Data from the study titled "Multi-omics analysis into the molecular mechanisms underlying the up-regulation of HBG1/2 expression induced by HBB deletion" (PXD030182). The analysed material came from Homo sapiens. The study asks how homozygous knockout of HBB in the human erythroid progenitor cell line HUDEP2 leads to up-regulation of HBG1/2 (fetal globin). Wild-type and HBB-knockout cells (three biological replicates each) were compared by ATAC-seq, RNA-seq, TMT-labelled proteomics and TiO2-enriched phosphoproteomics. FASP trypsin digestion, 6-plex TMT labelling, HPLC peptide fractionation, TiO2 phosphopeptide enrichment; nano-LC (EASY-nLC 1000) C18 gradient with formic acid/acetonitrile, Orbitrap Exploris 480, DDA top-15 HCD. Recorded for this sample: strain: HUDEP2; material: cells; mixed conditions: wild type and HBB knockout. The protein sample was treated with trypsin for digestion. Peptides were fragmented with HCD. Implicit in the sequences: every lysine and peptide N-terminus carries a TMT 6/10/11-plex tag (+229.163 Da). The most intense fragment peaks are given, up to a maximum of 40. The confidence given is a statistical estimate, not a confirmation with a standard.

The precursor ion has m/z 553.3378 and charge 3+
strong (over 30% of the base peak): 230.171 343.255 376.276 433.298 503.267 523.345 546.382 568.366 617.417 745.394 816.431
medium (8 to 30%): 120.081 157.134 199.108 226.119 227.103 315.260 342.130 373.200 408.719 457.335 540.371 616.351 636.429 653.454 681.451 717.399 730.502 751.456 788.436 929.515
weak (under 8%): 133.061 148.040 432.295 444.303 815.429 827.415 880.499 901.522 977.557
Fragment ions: 120.08 = imm. F, 230.17 = whole tag, 315.26 = a1+, 342.13 = int(PED), 343.26 = b1+, 376.28 = y1+, 523.35 = y2+, 540.37 = a3+, 568.37 = b3+, 636.43 = y3+, 653.45 = a4+, 681.45 = b4+, 751.46 = y4+, 880.50 = y5+, 977.56 = y6+
Top candidate: IPQLPEDLFK
Reliability: firm, 99%
Modifications: only the fixed ones
Molecular formula: C73[13C]8H130N14[15N]2O20
Precursor error: +3.6 ppm
Bonds covered: 8 of 9
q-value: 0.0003
From protein: Exportin-4 (XPO4, Q9C0E2)
Precursor neutral mass: 1656.992 Da